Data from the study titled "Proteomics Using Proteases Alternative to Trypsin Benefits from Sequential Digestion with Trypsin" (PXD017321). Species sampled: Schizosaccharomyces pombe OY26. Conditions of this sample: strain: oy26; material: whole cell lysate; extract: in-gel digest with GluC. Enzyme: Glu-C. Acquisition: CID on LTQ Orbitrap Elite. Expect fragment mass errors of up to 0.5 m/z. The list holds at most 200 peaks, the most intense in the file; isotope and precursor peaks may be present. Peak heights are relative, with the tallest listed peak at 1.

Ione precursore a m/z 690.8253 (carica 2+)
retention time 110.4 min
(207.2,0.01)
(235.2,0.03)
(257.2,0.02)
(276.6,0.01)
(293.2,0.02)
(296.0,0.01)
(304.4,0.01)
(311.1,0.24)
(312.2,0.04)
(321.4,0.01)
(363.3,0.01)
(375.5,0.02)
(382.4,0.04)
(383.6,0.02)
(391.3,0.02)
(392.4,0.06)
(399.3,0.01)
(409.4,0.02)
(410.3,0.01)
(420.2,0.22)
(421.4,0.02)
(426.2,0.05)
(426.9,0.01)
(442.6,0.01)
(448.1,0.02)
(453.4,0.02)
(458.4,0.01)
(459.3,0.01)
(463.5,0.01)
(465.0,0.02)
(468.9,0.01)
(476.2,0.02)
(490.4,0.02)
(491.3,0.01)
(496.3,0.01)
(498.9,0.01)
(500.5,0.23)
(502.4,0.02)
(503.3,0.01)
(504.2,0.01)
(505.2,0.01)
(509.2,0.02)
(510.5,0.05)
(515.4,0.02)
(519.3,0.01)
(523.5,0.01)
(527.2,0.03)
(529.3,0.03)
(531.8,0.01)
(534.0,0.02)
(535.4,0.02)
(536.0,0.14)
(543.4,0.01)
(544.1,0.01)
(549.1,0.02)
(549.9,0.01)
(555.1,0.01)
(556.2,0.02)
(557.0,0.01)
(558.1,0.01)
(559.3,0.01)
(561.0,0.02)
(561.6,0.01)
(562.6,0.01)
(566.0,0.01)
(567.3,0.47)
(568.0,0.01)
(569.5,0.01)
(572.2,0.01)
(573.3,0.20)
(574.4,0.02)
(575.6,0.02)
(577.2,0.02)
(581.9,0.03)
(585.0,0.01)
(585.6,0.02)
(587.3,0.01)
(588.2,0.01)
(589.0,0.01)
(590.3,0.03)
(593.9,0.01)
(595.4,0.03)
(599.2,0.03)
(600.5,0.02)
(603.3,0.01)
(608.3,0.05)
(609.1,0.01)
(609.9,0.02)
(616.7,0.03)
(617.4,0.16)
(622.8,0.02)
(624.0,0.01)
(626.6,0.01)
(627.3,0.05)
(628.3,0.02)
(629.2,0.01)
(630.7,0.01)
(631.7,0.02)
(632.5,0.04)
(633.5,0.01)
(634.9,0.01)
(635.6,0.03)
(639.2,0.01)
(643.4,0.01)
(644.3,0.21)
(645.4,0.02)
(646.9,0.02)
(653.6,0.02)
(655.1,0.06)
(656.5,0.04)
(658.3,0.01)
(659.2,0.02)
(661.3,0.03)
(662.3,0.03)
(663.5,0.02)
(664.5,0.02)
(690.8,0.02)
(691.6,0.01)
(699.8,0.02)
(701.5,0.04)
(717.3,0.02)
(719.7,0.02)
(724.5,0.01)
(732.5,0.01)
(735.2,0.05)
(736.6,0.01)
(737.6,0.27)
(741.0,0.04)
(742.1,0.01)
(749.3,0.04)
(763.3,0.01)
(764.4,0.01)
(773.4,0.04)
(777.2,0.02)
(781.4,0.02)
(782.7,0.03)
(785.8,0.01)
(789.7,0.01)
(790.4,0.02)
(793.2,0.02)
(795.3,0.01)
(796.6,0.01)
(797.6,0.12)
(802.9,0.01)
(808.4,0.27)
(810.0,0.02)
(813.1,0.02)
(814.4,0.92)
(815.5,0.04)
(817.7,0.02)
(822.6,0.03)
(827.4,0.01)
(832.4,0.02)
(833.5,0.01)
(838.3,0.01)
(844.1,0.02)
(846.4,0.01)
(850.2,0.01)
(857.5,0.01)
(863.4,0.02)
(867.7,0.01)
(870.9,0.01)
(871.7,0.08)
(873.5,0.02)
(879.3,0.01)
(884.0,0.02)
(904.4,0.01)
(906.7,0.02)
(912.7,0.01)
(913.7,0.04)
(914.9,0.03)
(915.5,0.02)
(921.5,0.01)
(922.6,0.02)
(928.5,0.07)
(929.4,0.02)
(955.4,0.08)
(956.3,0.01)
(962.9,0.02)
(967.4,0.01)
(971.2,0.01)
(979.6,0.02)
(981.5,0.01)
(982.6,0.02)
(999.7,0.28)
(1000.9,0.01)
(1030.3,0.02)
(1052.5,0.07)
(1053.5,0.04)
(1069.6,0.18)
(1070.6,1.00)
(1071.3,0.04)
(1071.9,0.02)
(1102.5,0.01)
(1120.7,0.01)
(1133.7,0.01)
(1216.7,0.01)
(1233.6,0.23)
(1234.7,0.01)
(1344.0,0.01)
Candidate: DPVNFAGIGGAAYE (confident, 99%)
Mods: none; Elemental formula: C62H89N15O21; Error: +0.2 ppm; Intensity explained: 55%; Bonds covered: 11 of 13; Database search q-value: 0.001; Protein: Protein rds1 (rds1, P53693); Measured neutral mass: 1379.636 Da; Termini: one end was not made by the enzyme
Fragment ions: b12 = 1070.6, b8 = 814.4, y6 = 567.3, b11 = 999.7, y9 = 808.4, y8 = 737.6, y2 = 311.1, b13 = 1233.6, b6 = 644.3, b5 = 573.3, y11 = 1069.6, b9 = 871.7, y10 = 955.4, b10 = 928.5, b4 = 426.2, b6-NH3 = 627.3, b7 = 701.5, b3 = 312.2, b8 13C = 815.5, b5-NH3 = 556.2, b5 13C = 574.4, b6 13C = 645.4, b10 13C = 929.4, b6-NH3 13C = 628.3, b13 13C = 1234.7, y10 13C = 956.3, b11 13C = 1000.9